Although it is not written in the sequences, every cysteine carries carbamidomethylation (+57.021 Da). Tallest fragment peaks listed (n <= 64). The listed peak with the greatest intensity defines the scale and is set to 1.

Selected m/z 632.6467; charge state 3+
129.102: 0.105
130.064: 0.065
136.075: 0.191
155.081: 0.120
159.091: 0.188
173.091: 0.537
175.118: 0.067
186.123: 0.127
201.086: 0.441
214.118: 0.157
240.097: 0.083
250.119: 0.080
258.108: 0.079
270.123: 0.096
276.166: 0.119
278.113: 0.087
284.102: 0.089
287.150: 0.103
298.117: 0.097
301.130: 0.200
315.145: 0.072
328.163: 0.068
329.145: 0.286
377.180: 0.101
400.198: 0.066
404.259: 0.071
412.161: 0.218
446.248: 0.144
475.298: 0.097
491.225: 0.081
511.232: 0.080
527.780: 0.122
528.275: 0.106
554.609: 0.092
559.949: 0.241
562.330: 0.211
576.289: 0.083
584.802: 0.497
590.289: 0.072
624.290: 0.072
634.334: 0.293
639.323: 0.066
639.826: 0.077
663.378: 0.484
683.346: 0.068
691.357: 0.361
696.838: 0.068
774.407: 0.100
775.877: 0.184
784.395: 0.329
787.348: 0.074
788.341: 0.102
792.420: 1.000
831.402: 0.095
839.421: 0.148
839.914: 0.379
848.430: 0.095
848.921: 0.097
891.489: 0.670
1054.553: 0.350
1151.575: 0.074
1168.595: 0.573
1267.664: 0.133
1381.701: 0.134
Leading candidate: AEQWNVNYVETSAKTR
How sure: 99%
Modifications: none
Chemical formula: C82H126N24O28
Cleavages seen: 14 of 15
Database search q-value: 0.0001
From protein: Ras-related protein Ral-A (RALA, P11233)
Residues: 146-161
Precursor neutral mass: 1894.918 Da
Labelled peaks: 136.08 is Y immonium, 159.09 is W immonium, 173.09 is a(2), 175.12 is y(1), 186.12 is NV-28 internal, 201.09 is b(2), 214.12 is NV internal, 240.10 is EQ-18 internal, 250.12 is NY-28 internal, 258.11 is EQ internal, 276.17 is y(2), 278.11 is NY internal, 287.15 is QW-28 internal, 301.13 is WN internal, 315.15 is QW internal, 328.16 is NVN internal, 329.15 is b(3), 377.18 is VNY internal, 400.20 is WNV internal, 404.26 is y(3), 446.25 is y(8)^2, 475.30 is y(4), 491.23 is NVNY internal, 527.78 is y(9)^2, 562.33 is y(5), 576.29 is y(10)-17^2, 584.80 is y(10)^2, 634.33 is y(11)^2, 663.38 is y(6), 691.36 is y(12)^2, 774.41 is y(7)-18, 775.88 is y(13)-17^2, 784.40 is y(13)^2, 792.42 is y(7), 839.42 is y(14)-18^2, 839.91 is y(14)-17^2, 848.43 is y(14)^2, 891.49 is y(8), 1054.55 is y(9), 1151.58 is y(10)-17, 1168.60 is y(10), 1267.66 is y(11), 1381.70 is y(12)

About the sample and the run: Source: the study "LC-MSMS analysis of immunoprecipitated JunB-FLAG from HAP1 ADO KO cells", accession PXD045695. Source species: Homo sapiens. Proteolytic enzyme: trypsin. The instrument in this experiment was Orbitrap Eclipse; ions were fragmented by HCD.